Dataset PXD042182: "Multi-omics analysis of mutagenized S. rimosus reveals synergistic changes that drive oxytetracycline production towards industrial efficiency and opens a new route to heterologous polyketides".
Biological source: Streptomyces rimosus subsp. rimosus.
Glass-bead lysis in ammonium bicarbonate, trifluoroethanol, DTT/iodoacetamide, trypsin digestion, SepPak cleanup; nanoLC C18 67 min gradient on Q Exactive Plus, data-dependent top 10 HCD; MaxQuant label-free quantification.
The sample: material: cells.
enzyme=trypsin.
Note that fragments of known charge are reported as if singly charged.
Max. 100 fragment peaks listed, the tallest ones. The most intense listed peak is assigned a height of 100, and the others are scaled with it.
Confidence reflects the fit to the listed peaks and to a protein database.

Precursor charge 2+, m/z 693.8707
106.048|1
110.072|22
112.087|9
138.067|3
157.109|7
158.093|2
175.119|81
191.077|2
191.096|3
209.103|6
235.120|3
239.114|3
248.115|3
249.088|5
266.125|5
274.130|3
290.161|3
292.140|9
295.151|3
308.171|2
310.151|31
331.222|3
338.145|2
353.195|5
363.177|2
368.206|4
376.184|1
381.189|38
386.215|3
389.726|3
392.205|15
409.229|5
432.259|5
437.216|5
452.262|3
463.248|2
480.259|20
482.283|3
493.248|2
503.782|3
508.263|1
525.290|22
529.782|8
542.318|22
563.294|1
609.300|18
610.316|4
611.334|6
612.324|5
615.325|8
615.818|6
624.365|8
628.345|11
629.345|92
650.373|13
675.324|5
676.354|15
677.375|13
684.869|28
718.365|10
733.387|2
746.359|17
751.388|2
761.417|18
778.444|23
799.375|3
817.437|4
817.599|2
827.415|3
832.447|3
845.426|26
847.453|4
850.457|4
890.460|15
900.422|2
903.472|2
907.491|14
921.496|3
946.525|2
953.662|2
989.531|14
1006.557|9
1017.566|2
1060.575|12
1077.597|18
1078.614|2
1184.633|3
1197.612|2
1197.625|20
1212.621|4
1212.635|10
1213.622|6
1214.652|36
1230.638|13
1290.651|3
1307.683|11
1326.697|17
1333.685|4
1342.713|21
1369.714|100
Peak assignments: [(110.07, "Imm-H"), (112.09, "Imm-R-NH3"), (157.11, "y1-H2O"), (158.09, "y1-NH3"), (175.12, "y1"), (209.10, "int. HA"), (239.11, "int. TH"), (292.14, "b3-H2O"), (308.17, "int. HAV"), (310.15, "b3"), (331.22, "y2"), (353.20, "a4"), (363.18, "b4-H2O"), (368.21, "int. PNR"), (381.19, "b4"), (389.73, "y6++"), (437.22, "int. HAVE"), (452.26, "a5"), (480.26, "b5"), (503.78, "y8++"), (525.29, "y4-NH3"), (542.32, "y4"), (609.30, "b6"), (624.37, "y5-NH3"), (684.87, "precursor-H2O++"), (718.37, "a7"), (746.36, "b7"), (761.42, "y6-NH3"), (778.44, "y6"), (817.44, "a8"), (827.42, "b8-H2O"), (845.43, "b8"), (890.46, "y7-NH3"), (907.49, "y7"), (989.53, "y8-NH3"), (1006.56, "y8"), (1060.58, "y9-NH3"), (1077.60, "y9"), (1184.63, "a11"), (1197.63, "y10-NH3"), (1212.62, "b11"), (1213.62, "b11 M+1"), (1214.65, "y10")]
Top candidate: ATHAVEHVPNRR
Confidence: confident
Lower-ranked matches: none in contention
Modifications: none
Precursor error: -0.6 ppm
Matched intensity: 56%
Cleavages seen: 9 of 11
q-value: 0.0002
Source protein: DUF6895 domain-containing protein (SRIMR7_36805, A0ABY3ZC97)
Location: 130-141
Species: Streptomyces rimosus
Measured neutral mass: 1385.727 Da